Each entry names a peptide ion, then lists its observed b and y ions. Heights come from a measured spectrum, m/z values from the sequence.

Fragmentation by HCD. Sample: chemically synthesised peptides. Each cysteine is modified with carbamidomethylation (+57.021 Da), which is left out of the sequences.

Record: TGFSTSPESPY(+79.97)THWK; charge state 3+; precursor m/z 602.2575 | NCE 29
147.113 [5] y1+
159.076 [28] b2+
306.145 [14] b3+
333.192 [10] y2+
393.177 [6] b4+
456.194 [60] y6++
470.251 [5] y3+
499.710 [32] y7++
571.299 [6] y4+
581.257 [6] b6+
612.758 [100] y9++
656.274 [33] y10++
678.309 [2] b7+
706.798 [9] y11++
750.314 [19] y12++
807.352 [5] b8+
814.328 [8] y5+
823.848 [9] y13++
852.359 [6] y14++
894.384 [2] b9+
911.381 [71] y6+
998.413 [43] y7+
1127.456 [8] y8+
1224.509 [23] y9+
1311.541 [3] y10+

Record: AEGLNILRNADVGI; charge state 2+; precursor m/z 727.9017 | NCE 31
201.087 [21] b2+
258.108 [52] b3+
371.193 [9] b4+
485.235 [13] b5+
598.320 [14] b6+
711.404 [2] b7+
744.400 [65] y7+
857.484 [100] y8+
970.568 [26] y9+
1084.611 [41] y10+
1197.695 [3] y11+
1254.716 [7] y12+

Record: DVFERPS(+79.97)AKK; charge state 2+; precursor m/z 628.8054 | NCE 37
147.113 [100] y1+
215.103 [46] b2+
275.208 [18] y2+
491.214 [9] b4+
571.292 [60] y9++
647.315 [48] b5+

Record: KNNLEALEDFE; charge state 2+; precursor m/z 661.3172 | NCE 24
148.060 [62] y1+
295.129 [70] y2+
335.680 [2] b6++
357.188 [4] b3+
392.222 [5] b7++
410.156 [21] y3+
456.743 [9] b8++
470.272 [16] b4+
514.256 [30] b9++
539.198 [26] y4+
587.791 [12] b10++
599.315 [35] b5+
652.282 [16] y5+
670.352 [35] b6+
723.320 [12] y6+
783.436 [63] b7+
852.362 [7] y7+
912.479 [42] b8+
965.446 [1] y8+
1027.505 [100] b9+
1174.574 [30] b10+

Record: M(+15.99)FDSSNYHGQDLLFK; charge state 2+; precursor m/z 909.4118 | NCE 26
147.113 [29] y1+
294.181 [100] y2+
295.111 [34] b2+
407.265 [39] y3+
410.138 [32] b3+
497.170 [16] b4+
520.349 [57] y4+
635.376 [12] y5+
649.741 [15] b11++
661.330 [7] y11++
698.245 [8] b6+
704.846 [69] y12++
706.283 [25] b12++
762.360 [37] y13++
820.456 [79] y7+
835.894 [10] y14++
836.359 [17] b14++
861.308 [20] b7+
957.515 [69] y8+
998.367 [38] b8+
1055.389 [8] b9+
1120.579 [21] y9+
1183.447 [4] b10+
1298.474 [27] b11+
1321.654 [19] y11+
1408.686 [21] y12+
1411.558 [19] b12+
1523.713 [11] y13+
1524.642 [34] b13+
1671.711 [3] b14+

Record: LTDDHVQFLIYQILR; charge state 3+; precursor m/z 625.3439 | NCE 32
175.119 [13] y1+
215.139 [6] b2+
288.203 [9] y2+
346.708 [6] y5++
401.287 [22] y3+
405.193 [7] b7++
478.727 [7] b8++
529.346 [37] y4+
535.269 [3] b9++
582.252 [6] b5+
681.320 [12] b6+
692.409 [100] y5+
715.419 [3] y11++
772.933 [2] y12++
805.493 [57] y6+
809.379 [21] b7+
830.446 [4] y13++
880.970 [9] y14++
918.577 [12] y7+
956.447 [43] b8+
1065.646 [10] y8+
1069.531 [24] b9+
1182.615 [6] b10+
1193.704 [10] y9+
1292.772 [4] y10+

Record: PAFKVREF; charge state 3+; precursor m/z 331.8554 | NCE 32
166.086 [11] y1+
169.097 [33] b2+
316.166 [8] b3+
339.700 [17] y5++
413.235 [8] y6++
448.753 [4] y7++
451.230 [42] y3+
550.298 [100] y4+
678.393 [98] y5+
825.462 [12] y6+

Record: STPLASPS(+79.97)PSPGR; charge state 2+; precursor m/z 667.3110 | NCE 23
175.119 [1] y1+
189.087 [2] b2+
329.193 [3] y3+
399.224 [3] b4+
470.261 [5] b5+
513.278 [4] y5+
557.293 [4] b6+
573.271 [100] y11++
680.276 [2] y6+
777.329 [14] y7+
864.361 [13] y8+
935.398 [8] y9+
1048.482 [2] y10+
1145.535 [6] y11+

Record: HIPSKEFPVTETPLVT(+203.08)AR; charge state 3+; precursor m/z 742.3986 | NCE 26
251.150 [81] b2+
430.248 [5] y6++
518.285 [9] b9++
568.809 [2] b10++
633.330 [11] b11++
649.352 [7] y4+
683.854 [21] b12++
839.441 [7] b7+
859.488 [47] y6+
960.536 [11] y7+
988.023 [100] y16++
1044.565 [3] y17++
1089.579 [7] y8+
1190.626 [12] y9+
1366.700 [2] b12+

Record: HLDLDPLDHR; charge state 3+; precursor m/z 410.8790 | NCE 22
156.593 [3] y2++
175.119 [3] y1+
214.106 [2] y3++
251.150 [10] b2+
297.648 [3] b5++
312.178 [32] y2+
319.174 [100] y5++
346.174 [8] b6++
366.177 [7] b3+
376.688 [2] y6++
427.205 [33] y3+
433.230 [2] y7++
479.261 [14] b4+
490.743 [4] y8++
540.289 [12] y4+
547.285 [4] y9++
594.288 [77] b5+
637.342 [15] y5+
691.341 [8] b6+
752.369 [1] y6+
919.452 [1] b8+

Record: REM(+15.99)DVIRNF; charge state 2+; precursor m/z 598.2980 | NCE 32
166.086 [7] y1+
280.129 [10] y2+
286.151 [7] b2+
324.145 [4] b5++
436.230 [9] y3+
458.737 [34] b7++
515.759 [28] b8++
548.213 [59] b4+
549.314 [6] y4+
647.282 [31] b5+
648.383 [100] y5+
760.366 [22] b6+
763.410 [12] y6+
910.445 [5] y7+
1039.488 [8] y8+